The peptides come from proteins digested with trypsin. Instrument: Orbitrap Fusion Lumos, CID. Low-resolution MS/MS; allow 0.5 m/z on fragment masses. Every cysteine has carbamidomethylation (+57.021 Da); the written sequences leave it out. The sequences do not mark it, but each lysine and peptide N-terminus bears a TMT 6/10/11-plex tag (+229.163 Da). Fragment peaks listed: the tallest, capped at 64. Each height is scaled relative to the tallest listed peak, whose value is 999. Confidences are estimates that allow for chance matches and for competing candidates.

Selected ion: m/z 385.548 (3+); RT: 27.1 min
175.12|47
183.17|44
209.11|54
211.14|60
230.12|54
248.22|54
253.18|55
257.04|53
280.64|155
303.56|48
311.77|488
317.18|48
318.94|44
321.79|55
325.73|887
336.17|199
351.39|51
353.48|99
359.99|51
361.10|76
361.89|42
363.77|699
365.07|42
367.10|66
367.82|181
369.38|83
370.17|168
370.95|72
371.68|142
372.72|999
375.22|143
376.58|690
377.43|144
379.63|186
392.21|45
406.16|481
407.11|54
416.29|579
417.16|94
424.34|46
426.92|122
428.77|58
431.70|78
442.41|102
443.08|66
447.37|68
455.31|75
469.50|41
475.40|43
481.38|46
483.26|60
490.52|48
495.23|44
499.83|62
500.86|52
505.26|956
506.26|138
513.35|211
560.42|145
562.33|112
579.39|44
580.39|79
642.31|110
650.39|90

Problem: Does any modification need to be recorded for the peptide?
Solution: No modification to report.

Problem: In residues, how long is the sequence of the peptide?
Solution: Residue count: 8.

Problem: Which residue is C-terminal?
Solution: Arginine [R].

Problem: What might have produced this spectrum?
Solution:
  SVPHVCAR (very strong)

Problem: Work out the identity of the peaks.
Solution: 175.12 is y1, 253.18 is y4^2, 317.18 is b1, 325.73 is b4^2, 370.17 is y6^2, 375.22 is b5^2, 379.63 is prec-18^3, 406.16 is y3, 407.11 is y3 iso1, 416.29 is b2, 417.16 is b2 iso1, 505.26 is y4, 506.26 is y4 iso1, 513.35 is b3, 642.31 is y5, 650.39 is b4

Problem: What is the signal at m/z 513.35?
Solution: The annotation at m/z 513.35 is b3, which stands for the first 3 residues (SVP), charge 1+.

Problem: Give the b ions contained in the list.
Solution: b1, b2, b3, b4 and b5.

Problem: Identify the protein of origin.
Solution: Protein transport protein Sec16A (SEC16A, O15027), residues 1446 to 1453.